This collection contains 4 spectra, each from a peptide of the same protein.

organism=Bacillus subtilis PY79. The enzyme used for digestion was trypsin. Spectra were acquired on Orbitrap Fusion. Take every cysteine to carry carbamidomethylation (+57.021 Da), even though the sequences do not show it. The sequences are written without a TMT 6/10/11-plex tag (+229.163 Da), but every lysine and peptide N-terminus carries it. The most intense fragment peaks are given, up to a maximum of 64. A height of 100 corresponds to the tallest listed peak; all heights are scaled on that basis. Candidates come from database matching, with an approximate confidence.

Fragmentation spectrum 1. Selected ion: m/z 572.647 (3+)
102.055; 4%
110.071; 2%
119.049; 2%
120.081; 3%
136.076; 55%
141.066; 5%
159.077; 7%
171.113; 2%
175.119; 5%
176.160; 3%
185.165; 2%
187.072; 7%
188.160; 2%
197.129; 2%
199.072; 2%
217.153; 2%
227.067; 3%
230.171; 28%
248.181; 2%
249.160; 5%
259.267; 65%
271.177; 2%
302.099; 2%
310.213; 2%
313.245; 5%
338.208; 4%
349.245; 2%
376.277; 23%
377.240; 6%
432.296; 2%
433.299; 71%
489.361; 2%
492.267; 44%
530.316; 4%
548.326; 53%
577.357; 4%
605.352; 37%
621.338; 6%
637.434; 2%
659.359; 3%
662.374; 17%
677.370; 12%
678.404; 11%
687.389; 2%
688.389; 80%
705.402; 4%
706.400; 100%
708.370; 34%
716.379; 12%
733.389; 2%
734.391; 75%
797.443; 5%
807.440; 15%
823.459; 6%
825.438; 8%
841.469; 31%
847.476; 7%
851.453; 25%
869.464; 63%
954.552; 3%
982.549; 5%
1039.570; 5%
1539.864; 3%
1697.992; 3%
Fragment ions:
* 376.277 = y1
* 433.299 = y2
* 217.153 = y2++
* 548.326 = y3
* 677.370 = y4
* 734.391 = y5
* 847.476 = y6
* 377.240 = b1
* 492.267 = b2
* 605.352 = b3
* 706.400 = b4
* 869.464 = b5
* 982.549 = b6
* 1039.570 = b7
* 530.316 = y3-H2O
* 659.359 = y4-H2O
* 716.379 = y5-H2O
* 688.389 = b4-H2O
* 851.453 = b5-H2O
* 349.245 = a1
* 577.357 = a3
* 678.404 = a4
* 841.469 = a5
* 954.552 = a6
* 159.077 = int. GE-CO
* 171.113 = int. IG
* 187.072 = int. GE
* 302.099 = int. GED
* 102.055 = E immonium
* 120.081 = F immonium
* 136.076 = Y immonium
* 230.171 = intact tag
Match: FDLTYIGEDGK
Assignment confidence: confident, 99%

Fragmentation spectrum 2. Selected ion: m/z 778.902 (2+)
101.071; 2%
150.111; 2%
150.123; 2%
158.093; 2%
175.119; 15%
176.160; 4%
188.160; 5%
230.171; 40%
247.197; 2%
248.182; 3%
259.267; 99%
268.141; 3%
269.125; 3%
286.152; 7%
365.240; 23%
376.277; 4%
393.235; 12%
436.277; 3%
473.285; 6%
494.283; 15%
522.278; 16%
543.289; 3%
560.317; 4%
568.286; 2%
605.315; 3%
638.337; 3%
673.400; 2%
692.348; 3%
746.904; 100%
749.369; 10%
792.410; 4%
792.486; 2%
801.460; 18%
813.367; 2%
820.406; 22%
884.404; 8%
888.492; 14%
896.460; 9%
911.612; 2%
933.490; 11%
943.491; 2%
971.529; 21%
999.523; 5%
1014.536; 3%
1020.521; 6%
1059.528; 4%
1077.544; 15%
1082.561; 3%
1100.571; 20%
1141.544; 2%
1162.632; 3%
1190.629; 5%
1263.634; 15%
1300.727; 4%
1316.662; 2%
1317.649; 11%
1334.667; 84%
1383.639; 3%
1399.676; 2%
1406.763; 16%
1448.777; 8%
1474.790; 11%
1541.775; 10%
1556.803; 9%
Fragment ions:
* 175.119 = y1
* 473.285 = y4
* 560.317 = y5
* 673.400 = y6
* 801.460 = y8
* 888.492 = y9
* 393.235 = b1
* 522.278 = b2
* 813.367 = b5
* 884.404 = b6
* 1141.544 = b9
* 158.093 = y1-NH3
* 286.152 = y2-NH3
* 543.289 = y5-NH3
* 971.529 = y10-CH4SO
* 1100.571 = y11-CH4SO
* 605.315 = b3-CH4SO
* 692.348 = b4-CH4SO
* 749.369 = b5-CH4SO
* 820.406 = b6-CH4SO
* 933.490 = b7-CH4SO
* 1020.521 = b8-CH4SO
* 1077.544 = b9-CH4SO
* 1190.629 = b10-CH4SO
* 365.240 = a1
* 494.283 = a2
* 746.904 = parent-CH4SO++
* 1556.803 = parent
* 101.071 = Q immonium
* 230.171 = intact tag
Match: YEM(ox)SGALSGLQR
Assignment confidence: confident, 99%

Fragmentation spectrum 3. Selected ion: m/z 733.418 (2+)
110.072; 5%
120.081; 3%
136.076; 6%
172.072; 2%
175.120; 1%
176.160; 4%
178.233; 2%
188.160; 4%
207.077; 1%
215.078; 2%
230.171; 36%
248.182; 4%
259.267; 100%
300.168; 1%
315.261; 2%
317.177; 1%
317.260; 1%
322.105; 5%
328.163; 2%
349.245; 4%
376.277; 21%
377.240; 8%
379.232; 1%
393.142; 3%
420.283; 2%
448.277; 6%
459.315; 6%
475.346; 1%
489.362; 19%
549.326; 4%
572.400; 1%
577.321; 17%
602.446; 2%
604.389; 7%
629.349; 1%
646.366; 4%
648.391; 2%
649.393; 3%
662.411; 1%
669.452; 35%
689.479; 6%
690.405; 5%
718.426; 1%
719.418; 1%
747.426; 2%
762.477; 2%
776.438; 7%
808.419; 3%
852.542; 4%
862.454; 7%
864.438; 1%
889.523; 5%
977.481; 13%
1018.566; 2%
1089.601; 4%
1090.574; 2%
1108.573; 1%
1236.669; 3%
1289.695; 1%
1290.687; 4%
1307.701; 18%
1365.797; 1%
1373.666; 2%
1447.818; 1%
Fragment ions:
* 376.277 = y1
* 489.362 = y2
* 604.389 = y3
* 719.418 = y4
* 776.438 = y5
* 889.523 = y6
* 1018.566 = y7
* 1089.601 = y8
* 377.240 = b1
* 448.277 = b2
* 577.321 = b3
* 690.405 = b4
* 747.426 = b5
* 862.454 = b6
* 977.481 = b7
* 1090.574 = b8
* 349.245 = a1
* 420.283 = a2
* 549.326 = a3
* 662.411 = a4
* 120.081 = F immonium
* 230.171 = intact tag
Match: FAEIGDDLK
Assignment confidence: confident, 99%

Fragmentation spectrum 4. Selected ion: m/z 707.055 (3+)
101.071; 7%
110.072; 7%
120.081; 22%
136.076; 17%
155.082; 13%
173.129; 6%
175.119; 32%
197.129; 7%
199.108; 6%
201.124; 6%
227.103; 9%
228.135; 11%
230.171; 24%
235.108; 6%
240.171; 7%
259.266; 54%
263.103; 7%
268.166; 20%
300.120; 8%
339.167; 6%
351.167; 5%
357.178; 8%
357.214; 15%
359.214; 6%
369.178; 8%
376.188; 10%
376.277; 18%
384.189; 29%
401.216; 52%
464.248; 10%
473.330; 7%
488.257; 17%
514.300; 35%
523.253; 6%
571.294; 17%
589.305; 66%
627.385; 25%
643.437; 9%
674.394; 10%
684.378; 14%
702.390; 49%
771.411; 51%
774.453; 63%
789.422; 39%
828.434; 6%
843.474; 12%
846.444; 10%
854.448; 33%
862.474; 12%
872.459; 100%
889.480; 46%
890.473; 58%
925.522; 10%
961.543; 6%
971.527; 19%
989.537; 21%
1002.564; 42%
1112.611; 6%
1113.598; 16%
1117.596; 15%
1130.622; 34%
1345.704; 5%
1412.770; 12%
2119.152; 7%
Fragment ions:
* 175.119 = y1
* 401.216 = y3
* 514.300 = y4
* 627.385 = y5
* 774.453 = y6
* 889.480 = y7
* 1002.564 = y8
* 1130.622 = y9
* 359.214 = b1
* 488.257 = b2
* 589.305 = b3
* 702.390 = b4
* 789.422 = b5
* 890.473 = b6
* 989.537 = b7
* 1117.596 = b8
* 1345.704 = b10
* 384.189 = y3-NH3
* 1112.611 = y9-H2O
* 1113.598 = y9-NH3
* 571.294 = b3-H2O
* 684.378 = b4-H2O
* 771.411 = b5-H2O
* 872.459 = b6-H2O
* 971.527 = b7-H2O
* 674.394 = a4
* 862.474 = a6
* 961.543 = a7
* 2119.152 = parent
* 173.129 = int. LS-CO
* 199.108 = int. PE-CO
* 201.124 = int. LS
* 227.103 = int. PE
* 228.135 = int. VQ
* 235.108 = int. DF-CO
* 263.103 = int. DF
* 357.178 = int. QLD
* 376.188 = int. LDF
* 101.071 = Q immonium
* 120.081 = F immonium
* 230.171 = intact tag
Match: EETLSTVQLDFLLPER
Assignment confidence: confident, 99%

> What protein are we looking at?
Threonine--tRNA ligase 1 (thrS, P18255).

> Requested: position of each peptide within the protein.
FAEIGDDLK (151-159), YEMSGALSGLQR (368-379), EETLSTVQLDFLLPER (485-500), FDLTYIGEDGK (501-511).

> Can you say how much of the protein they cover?
48 out of 643 residues (7%).